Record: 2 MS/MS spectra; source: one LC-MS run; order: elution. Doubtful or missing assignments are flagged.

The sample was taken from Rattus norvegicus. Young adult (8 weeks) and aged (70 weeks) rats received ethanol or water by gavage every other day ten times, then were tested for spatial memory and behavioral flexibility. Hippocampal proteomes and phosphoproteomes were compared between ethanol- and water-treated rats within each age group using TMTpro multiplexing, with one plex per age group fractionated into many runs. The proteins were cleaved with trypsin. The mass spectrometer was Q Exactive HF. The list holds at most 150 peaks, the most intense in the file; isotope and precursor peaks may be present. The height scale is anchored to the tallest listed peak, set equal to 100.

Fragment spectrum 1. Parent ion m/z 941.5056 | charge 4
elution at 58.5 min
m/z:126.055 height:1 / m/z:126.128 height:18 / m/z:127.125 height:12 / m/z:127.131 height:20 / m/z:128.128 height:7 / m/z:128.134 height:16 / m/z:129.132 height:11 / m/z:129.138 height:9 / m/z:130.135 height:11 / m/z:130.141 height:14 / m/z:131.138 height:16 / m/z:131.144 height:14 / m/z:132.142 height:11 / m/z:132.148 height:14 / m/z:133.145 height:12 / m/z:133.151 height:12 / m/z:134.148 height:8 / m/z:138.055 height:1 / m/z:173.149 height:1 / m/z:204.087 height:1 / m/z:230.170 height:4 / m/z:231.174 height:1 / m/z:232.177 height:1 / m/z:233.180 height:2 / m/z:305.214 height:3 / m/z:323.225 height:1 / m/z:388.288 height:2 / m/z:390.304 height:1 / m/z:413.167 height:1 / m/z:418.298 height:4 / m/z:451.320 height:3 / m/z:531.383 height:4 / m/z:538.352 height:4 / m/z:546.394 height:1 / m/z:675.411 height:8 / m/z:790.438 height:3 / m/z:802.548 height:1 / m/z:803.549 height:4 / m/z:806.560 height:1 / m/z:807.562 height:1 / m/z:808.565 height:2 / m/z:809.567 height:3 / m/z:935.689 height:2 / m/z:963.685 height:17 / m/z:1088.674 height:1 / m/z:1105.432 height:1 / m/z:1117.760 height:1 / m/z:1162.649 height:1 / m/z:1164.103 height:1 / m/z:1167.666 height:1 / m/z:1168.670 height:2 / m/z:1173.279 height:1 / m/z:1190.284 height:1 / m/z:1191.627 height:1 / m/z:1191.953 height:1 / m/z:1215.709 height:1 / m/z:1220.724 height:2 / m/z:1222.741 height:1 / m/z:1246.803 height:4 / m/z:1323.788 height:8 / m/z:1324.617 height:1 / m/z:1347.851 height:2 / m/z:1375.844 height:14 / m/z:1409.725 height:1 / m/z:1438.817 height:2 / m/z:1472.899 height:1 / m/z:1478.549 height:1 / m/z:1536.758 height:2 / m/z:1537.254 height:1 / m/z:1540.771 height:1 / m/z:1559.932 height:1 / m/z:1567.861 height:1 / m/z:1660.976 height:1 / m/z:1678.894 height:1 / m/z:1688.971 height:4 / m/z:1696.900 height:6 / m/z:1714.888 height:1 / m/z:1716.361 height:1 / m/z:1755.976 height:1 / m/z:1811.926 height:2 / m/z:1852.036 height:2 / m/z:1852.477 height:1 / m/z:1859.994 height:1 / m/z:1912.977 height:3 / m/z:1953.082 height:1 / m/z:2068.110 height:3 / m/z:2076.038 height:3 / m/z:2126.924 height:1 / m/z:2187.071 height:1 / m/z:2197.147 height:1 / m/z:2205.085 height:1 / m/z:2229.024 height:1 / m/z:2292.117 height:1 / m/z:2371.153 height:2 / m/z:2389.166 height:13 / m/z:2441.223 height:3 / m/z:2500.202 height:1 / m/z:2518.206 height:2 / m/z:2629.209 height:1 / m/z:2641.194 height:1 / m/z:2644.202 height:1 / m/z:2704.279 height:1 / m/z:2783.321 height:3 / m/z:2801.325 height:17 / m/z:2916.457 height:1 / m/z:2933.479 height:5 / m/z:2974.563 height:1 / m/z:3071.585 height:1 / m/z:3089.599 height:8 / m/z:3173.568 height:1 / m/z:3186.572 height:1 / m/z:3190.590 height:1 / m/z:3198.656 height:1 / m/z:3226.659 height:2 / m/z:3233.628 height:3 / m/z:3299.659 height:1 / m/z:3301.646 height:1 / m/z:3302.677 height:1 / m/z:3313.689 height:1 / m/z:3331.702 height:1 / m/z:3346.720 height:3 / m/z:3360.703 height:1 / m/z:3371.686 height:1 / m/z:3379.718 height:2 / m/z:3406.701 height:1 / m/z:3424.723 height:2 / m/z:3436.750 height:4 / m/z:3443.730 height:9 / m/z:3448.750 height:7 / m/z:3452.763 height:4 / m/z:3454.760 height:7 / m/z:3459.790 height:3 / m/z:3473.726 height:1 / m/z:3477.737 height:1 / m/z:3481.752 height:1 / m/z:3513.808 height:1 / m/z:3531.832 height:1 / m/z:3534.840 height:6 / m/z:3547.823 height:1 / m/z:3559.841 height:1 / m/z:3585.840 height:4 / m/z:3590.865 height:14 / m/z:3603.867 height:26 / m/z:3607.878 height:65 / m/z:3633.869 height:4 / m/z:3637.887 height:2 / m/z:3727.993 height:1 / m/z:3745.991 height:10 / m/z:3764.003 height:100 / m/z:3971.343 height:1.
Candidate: unknown
Neutral mass: 3761.993 Da

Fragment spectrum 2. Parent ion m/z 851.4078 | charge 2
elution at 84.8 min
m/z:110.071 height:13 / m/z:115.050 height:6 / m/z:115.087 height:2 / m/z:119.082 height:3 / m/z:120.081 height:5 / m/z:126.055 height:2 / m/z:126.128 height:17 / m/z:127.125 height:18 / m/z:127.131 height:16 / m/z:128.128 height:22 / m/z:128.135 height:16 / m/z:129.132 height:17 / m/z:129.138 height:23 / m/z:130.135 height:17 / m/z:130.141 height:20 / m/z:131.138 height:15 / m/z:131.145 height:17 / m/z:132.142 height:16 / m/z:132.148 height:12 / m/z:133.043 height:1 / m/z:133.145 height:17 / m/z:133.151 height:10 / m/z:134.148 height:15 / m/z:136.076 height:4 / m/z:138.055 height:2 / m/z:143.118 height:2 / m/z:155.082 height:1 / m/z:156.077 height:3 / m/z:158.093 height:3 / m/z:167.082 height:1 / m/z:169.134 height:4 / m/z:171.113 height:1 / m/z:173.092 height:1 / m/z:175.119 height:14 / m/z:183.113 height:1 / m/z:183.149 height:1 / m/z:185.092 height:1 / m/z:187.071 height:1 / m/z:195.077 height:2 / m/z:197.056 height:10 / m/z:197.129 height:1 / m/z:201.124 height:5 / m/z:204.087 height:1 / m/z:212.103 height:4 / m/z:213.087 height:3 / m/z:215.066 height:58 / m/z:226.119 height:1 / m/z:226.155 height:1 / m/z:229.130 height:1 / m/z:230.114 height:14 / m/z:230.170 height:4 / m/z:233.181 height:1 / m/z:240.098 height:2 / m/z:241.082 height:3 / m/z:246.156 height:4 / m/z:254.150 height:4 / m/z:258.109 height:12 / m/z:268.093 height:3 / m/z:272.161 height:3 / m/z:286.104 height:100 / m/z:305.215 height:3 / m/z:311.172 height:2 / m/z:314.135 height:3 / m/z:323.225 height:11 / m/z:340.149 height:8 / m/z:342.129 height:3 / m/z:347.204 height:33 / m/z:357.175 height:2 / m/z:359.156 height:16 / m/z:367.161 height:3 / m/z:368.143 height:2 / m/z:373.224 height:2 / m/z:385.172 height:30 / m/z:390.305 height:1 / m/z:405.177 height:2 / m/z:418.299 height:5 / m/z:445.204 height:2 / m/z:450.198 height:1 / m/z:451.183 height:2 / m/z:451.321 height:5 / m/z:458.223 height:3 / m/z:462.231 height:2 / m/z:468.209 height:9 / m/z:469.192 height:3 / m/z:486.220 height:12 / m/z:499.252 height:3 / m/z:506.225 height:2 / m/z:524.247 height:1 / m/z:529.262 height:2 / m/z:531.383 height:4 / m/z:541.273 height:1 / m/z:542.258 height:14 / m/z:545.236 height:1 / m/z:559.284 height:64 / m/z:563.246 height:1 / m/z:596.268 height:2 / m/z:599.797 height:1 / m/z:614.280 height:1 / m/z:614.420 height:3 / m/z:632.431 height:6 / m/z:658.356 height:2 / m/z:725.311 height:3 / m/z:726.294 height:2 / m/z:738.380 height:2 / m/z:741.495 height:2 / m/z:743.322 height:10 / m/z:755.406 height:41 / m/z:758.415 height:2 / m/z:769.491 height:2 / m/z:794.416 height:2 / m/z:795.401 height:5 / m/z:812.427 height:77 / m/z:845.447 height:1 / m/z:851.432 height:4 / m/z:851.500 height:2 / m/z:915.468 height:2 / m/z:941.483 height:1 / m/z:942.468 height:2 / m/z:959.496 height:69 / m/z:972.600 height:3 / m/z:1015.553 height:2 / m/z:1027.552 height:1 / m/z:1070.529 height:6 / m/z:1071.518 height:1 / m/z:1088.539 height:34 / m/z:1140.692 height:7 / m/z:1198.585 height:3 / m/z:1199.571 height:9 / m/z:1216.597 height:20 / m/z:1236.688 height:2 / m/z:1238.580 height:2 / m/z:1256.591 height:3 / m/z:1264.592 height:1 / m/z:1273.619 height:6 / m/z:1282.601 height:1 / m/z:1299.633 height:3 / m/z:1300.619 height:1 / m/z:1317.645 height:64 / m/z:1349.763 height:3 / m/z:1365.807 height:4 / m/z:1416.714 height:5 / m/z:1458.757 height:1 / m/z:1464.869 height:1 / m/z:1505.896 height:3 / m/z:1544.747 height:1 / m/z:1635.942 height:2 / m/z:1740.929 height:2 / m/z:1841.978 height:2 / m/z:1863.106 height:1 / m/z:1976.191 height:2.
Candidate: unassigned
Neutral mass: 1700.801 Da